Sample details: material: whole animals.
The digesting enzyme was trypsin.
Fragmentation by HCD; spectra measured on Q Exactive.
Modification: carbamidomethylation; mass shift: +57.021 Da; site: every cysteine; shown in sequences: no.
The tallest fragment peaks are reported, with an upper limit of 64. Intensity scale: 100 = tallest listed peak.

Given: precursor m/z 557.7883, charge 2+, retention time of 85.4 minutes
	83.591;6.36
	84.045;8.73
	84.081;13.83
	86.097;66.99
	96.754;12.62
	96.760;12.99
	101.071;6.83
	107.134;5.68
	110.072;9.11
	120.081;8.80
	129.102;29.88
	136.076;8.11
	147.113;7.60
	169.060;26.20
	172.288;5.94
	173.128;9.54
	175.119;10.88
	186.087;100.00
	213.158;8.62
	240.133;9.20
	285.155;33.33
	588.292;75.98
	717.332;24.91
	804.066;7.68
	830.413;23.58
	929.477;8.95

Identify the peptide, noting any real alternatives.
GQVIEPGCVR
Estimated confidence: confident
Other contenders: none found

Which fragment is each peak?
b2 (186.09) | y5 (588.29) | imm(L/I) (86.10) | b3 (285.16) | b2-17 (169.06) | y6 (717.33) | y7 (830.41) | y1 (175.12) | y8 (929.48) | imm(E-18) (84.05) | int. VI (213.16) | imm(Q) (101.07)